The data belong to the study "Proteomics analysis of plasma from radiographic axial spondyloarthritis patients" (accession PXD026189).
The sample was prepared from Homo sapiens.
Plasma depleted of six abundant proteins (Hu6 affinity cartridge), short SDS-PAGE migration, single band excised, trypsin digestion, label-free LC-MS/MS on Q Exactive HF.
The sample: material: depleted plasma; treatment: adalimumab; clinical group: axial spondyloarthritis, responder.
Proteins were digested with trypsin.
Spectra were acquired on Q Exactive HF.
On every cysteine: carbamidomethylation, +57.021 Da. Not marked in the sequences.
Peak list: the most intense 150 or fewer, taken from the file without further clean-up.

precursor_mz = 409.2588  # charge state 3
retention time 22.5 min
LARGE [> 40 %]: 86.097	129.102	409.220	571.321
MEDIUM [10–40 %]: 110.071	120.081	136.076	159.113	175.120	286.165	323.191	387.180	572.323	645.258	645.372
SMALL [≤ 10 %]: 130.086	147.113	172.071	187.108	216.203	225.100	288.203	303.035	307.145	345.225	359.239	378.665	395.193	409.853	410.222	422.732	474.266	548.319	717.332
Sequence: KSLKVVPEGIR (prob. 99%)
Mods: none
Matched intensity: 31%
Cleavages seen: 5 of 10
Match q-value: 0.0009
Protein's organism: Homo sapiens
Order not shown by the fragments: K1-V6
Ions assigned: 175.120: y1+, 288.203: y2+, 345.225: y3+, 474.266: y4+, 571.321: y5+, 286.165: y5++, 86.097: imm(L/I), 572.323: y5+ isotope